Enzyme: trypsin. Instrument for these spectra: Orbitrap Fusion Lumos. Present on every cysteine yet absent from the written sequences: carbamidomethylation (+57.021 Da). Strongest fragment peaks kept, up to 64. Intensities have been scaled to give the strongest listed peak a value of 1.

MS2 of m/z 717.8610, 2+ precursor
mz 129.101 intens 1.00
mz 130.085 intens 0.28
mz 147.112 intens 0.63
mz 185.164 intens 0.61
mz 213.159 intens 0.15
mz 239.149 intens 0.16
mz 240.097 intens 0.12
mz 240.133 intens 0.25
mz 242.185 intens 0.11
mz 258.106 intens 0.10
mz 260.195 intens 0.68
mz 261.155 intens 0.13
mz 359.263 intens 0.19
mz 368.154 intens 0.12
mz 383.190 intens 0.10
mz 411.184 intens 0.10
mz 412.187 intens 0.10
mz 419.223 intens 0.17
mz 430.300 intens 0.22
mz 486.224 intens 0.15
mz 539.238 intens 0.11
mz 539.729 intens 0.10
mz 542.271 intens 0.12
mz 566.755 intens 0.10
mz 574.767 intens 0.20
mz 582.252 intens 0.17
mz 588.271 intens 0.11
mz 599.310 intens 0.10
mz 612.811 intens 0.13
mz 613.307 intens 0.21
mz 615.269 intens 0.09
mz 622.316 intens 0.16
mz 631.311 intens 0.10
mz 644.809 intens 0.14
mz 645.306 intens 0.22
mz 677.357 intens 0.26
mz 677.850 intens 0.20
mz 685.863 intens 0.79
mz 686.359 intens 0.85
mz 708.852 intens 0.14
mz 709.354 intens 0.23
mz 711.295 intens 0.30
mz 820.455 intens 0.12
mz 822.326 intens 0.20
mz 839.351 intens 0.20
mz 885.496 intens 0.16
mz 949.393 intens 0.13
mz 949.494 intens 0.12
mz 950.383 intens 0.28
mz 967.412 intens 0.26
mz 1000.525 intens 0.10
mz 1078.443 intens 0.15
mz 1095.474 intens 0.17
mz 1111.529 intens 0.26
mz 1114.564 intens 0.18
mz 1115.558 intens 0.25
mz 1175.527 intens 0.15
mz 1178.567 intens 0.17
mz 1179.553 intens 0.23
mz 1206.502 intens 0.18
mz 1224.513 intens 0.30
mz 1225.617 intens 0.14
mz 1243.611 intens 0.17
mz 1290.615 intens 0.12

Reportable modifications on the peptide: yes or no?
Reportable modification: yes; oxidation on M7.

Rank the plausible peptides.
KQNDEKM(ox)DAVLK, 99%

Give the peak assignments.
y1 at 147.112, y2 at 260.195, y3 at 359.263, y4 at 430.300, y7 at 820.455, y8 at 949.494, y10 at 1178.567, b4 at 486.224, b5 at 615.269, b10 at 1175.527, b10²⁺ at 588.271, b11²⁺ at 644.809, y1-H2O at 129.101, y1-NH3 at 130.085, y2-H2O at 242.185, y8-CH4SO at 885.496, y9-CH4SO at 1000.525, y10-CH4SO at 1114.564, y11-NH3²⁺ at 645.306, b2-H2O at 239.149, b2-NH3 at 240.133, b10-CH4SO at 1111.529, precursor-CH4SO²⁺ at 685.863, precursor-H2O²⁺ at 708.852, precursor-NH3²⁺ at 709.354, precursor-CH4SO²⁺ isotope at 686.359

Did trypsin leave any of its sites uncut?
Cleavage was missed after K1 and K6, for a total of 2.

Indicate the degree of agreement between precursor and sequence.
Theory gives m/z 717.8665; the error is then -7.6 ppm.

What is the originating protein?
DUF541 domain-containing protein (Fjoh_4501, A5FBC4), residues 60 to 71.